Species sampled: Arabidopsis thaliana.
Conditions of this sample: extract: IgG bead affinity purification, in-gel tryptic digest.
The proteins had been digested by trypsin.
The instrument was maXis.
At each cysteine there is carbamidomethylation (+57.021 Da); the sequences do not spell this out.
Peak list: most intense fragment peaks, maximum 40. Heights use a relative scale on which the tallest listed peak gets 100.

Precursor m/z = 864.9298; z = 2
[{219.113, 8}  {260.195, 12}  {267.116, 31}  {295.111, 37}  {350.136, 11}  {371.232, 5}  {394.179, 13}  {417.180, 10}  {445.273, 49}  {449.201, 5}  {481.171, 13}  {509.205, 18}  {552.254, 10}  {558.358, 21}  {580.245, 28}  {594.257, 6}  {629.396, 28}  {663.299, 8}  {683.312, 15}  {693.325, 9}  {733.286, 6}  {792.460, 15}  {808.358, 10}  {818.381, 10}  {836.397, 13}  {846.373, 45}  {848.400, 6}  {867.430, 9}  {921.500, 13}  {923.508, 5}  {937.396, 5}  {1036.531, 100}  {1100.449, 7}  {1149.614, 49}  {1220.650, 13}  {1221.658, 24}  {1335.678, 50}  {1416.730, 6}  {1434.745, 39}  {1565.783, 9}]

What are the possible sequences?
YMVDAIDEYAIGQLK (very strong)

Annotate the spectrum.
m/z 260.195: y2 +LK
m/z 445.273: y4 +GQ
m/z 558.358: y5 +I
m/z 629.396: y6 +A
m/z 792.460: y7 +Y
m/z 921.500: y8 +E
m/z 1036.531: y9 +D
m/z 1149.614: y10 +I
m/z 1220.650: y11 +A
m/z 1335.678: y12 +D
m/z 1434.745: y13 +V
m/z 1565.783: y14 +M
m/z 295.111: b2 +YM
m/z 394.179: b3 +V
m/z 509.205: b4 +D
m/z 580.245: b5 +A
m/z 693.325: b6 +I
m/z 808.358: b7 +D
m/z 937.396: b8 +E
m/z 1100.449: b9 +Y
m/z 371.232: y3-17
m/z 1416.730: y13-18
m/z 267.116: a2
m/z 417.180: int(MVDA)

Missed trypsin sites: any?
No site was missed.